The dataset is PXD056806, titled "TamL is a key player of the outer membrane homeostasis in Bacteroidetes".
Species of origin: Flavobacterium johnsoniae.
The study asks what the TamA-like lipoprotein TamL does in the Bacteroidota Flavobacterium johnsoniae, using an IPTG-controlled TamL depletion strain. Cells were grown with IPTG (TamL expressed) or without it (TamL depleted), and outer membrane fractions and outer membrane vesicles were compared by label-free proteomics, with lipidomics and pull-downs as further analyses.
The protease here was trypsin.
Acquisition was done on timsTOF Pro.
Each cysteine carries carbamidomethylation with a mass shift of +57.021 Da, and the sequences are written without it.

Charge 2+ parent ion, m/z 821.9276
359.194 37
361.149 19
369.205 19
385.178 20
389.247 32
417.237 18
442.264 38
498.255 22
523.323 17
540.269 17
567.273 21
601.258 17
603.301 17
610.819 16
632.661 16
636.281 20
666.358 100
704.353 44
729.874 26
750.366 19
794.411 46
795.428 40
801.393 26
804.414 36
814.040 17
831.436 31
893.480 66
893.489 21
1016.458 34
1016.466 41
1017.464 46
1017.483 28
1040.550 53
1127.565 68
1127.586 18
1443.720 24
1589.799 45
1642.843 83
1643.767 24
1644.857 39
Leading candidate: LATTESFVQNYTIR (prob. 99%)
PTMs: none; Molecular formula: C73H115N19O24; Cleavages seen: 7 of 13; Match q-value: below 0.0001
Explained peaks: 389.247 is y3 | 498.255 is b5-H2O | 603.301 is b6 | 666.358 is y5 | 729.874 is y12²⁺ | 750.366 is b7 | 794.411 is y6 | 831.436 is b8-H2O | 893.480 is y7 | 1040.550 is y8 | 1127.586 is y9 | 1642.843 is p